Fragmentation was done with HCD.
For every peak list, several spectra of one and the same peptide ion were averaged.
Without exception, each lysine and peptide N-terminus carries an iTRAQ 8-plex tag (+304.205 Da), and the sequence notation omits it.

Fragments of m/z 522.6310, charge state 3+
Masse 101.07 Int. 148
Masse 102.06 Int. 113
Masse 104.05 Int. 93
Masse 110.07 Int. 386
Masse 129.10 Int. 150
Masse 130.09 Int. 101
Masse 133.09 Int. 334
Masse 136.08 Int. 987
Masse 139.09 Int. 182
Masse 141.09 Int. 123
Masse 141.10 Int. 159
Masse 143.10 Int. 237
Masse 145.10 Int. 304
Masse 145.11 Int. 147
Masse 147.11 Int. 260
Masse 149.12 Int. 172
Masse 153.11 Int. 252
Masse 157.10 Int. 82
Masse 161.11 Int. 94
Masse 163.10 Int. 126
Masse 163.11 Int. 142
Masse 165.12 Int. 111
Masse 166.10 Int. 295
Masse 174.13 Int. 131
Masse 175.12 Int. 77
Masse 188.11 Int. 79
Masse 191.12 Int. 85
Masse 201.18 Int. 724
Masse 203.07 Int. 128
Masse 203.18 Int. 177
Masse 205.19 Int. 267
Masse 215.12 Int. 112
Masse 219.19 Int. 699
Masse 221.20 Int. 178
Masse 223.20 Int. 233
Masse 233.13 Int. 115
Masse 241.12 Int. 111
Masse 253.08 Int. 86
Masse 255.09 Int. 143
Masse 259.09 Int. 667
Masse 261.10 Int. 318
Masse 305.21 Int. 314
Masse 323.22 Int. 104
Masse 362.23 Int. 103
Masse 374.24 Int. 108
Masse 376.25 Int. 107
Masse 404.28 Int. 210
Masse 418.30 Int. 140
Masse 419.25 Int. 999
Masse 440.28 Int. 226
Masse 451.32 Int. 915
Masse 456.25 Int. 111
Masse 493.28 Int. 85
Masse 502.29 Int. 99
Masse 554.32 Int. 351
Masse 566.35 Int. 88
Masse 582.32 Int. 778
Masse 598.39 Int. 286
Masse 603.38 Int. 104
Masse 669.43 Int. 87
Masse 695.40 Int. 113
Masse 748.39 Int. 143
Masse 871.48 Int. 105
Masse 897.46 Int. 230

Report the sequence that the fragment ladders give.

The neutral mass of the precursor (m/z 522.6310, 3+) is 1564.871 Da.

y series read C-terminus first; origin at water plus a proton (19.018):
y1 451.32: +432.30 = K(+304.21)
y2 598.39: +147.07 = F
y3 669.43: +71.04 = A
y5 871.48: +202.05 = a gap that fits D + S (order open)
Step from the final y ion to the whole peptide (MH+): 694.40 = an unread stretch

The b series goes from the N-terminus, and its starting value is a proton (1.007):
b1 419.25: +418.24 = N with the terminal +304.21
b2 582.32: +163.07 = Y
b3 695.40: +113.08 = L/I
b5 897.46: +202.06 = a gap that fits A + M, or C + V, or D + S (order open)
From the final b ion to the whole peptide (MH+ minus water): 650.41 = an unread stretch

Combined: NYL<202.06>AFK. These steps give only the mass of each gap. Any L could be I.

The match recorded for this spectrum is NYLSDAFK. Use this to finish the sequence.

SD weighs 202.059, for the gap of 202.06.
Calculated mass 1564.871 Da; observed 1564.871 Da.

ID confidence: confident, 99%
Identified fragments: 419.25 [b1+], 136.08 [immonium Y], 451.32 [y1+], 582.32 [b2+], 554.32 [a2+], 305.21 [cleaved tag], 598.39 [y2+], 897.46 [b5+], 695.40 [b3+], 871.48 [y5+], 669.43 [y3+]